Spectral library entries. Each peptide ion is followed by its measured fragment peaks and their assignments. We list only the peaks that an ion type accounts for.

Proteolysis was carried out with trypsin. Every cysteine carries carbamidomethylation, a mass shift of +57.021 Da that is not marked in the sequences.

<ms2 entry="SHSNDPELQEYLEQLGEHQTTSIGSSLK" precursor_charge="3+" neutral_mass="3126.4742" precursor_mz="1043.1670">
<mass_to_charge>225.099 227.103 240.097 242.151 258.108 260.198 294.121 312.129 340.185 347.229 434.265 468.245 491.285 523.189 541.201 569.255 691.401 767.301 893.495 1021.560 1137.491 1158.599 1344.665 1457.774 1542.684 1714.863</mass_to_charge>
<RelativeIntensity>100 16 3 3 4 3 3 7 3 7 5 3 30 18 41 5 7 4 15 6 5 4 30 4 5 9</RelativeIntensity>
<ann>"b2" "internal PE" "internal QE-H2O" "internal LQ" "internal QE" "y2" "b3-H2O" "b3" "internal PEL" "y3" "y4" "internal PELQ" "y5" "b5-H2O" "b5" "b10(2+)" "y7" "b7" "y9" "y10" "b10" "y11" "y13" "y14" "b13" "y16"</ann>
</ms2>
Probability correct: 99%